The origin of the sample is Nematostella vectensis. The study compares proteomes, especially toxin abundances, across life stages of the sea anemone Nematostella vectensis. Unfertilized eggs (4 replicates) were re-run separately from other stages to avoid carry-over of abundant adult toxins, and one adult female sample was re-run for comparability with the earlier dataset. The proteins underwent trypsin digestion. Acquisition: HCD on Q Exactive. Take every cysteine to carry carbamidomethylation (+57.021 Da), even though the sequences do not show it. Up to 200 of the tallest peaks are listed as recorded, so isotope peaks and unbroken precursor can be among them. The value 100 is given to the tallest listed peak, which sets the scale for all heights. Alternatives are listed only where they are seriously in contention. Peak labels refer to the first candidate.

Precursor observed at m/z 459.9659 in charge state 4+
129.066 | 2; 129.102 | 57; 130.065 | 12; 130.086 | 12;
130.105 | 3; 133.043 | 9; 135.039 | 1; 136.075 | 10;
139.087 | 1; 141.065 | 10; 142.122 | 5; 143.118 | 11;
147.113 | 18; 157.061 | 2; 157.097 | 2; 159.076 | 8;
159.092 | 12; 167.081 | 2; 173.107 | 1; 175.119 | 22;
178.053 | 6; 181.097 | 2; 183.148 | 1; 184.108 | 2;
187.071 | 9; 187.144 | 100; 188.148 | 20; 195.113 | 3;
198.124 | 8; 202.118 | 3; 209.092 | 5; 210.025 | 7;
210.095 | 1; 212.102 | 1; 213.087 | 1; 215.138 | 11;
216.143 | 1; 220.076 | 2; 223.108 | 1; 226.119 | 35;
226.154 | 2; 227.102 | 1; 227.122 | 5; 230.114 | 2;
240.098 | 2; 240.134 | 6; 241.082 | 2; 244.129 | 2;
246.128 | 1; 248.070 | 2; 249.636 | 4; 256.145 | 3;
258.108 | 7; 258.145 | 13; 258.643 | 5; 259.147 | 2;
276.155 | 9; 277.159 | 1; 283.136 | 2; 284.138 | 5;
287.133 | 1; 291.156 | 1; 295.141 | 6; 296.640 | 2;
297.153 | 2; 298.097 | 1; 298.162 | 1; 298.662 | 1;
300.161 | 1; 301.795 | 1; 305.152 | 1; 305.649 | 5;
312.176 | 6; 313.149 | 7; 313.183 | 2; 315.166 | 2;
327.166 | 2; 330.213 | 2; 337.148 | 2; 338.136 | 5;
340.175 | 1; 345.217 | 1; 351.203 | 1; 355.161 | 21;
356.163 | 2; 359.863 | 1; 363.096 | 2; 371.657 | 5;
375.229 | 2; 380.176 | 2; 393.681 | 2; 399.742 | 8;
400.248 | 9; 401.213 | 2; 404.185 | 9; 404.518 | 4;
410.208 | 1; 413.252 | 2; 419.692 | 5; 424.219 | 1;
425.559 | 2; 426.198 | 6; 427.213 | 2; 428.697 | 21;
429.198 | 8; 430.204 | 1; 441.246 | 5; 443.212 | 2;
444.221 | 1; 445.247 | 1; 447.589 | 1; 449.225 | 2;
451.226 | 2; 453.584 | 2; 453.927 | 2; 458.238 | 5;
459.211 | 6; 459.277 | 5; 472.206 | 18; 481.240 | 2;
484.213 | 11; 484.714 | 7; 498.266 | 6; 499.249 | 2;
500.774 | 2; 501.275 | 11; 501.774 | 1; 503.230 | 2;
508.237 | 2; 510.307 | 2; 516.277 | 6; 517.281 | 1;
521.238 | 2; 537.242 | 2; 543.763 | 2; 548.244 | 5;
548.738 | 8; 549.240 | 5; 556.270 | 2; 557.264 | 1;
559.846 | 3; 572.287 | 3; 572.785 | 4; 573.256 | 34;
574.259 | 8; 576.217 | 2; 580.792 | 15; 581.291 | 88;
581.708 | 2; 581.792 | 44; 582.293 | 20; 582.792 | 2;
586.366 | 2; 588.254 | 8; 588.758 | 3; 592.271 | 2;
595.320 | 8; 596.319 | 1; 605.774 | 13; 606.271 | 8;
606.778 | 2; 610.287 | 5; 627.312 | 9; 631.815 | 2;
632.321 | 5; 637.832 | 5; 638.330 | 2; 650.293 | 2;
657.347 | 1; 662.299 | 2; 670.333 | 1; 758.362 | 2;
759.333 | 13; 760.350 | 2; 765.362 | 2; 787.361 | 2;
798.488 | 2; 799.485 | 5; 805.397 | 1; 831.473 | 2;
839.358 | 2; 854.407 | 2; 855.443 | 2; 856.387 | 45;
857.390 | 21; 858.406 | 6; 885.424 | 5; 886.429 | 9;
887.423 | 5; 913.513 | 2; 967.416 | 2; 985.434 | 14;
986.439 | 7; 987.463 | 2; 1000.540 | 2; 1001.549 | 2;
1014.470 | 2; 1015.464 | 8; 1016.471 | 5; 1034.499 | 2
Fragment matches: 175.119 = y1 +R; 312.176 = y2 +H; 472.206 = y3 +C; 573.256 = y4 +T; 287.133 = y4²⁺; 759.333 = y5 +W; 380.176 = y5²⁺; 856.387 = y6 +P; 428.697 = y6²⁺; 985.434 = y7 +E; 605.774 = y9²⁺ +PQ; 404.185 = y9³⁺; 508.237 = y12³⁺ +PSQ; 187.071 = b2 +AD; 315.166 = b3 +K; 499.249 = b5 +PS; 627.312 = b6 +Q; 371.657 = y5-NH3²⁺; 839.358 = y6-NH3; 419.692 = y6-H2O²⁺; 967.416 = y7-H2O; 484.213 = y7-H2O²⁺; 548.244 = y8-H2O²⁺; 548.738 = y8-NH3²⁺; 297.153 = b3-H2O; 481.240 = b5-H2O; 610.287 = b6-NH3; 305.152 = b6-H2O²⁺; 159.076 = a2; 295.141 = int(PSQ-H2O); 313.149 = int(PSQ); 337.148 = int(PQE-H2O); 355.161 = int(PQE); 441.246 = int(KPSQ); 133.043 = imm C(cam); 159.092 = imm W; 356.163 = int(PQE) 13C; 404.518 = y9³⁺ 13C; 429.198 = y6²⁺ 13C; 484.714 = y7-H2O²⁺ 13C; 549.240 = y8-NH3²⁺ 13C; 574.259 = y4 13C; 606.271 = y9²⁺ 13C; 606.778 = y9²⁺ 13C2; 857.390 = y6 13C; 986.439 = y7 13C
Interpretation: ADKPSQPQEPWTCHR
ID confidence: 99%
Mods: only the fixed ones
Calculated monoisotopic mass: 1835.8373 Da
Mass error: -1.5 ppm
Intensity explained: 32%
Cleavages seen: 11 of 14
Source protein: Protein wntless (NEMVEDRAFT_v1g100430, A7S129)
Protein positions: 51-65
Species: Nematostella vectensis
Measured neutral mass: 1835.834 Da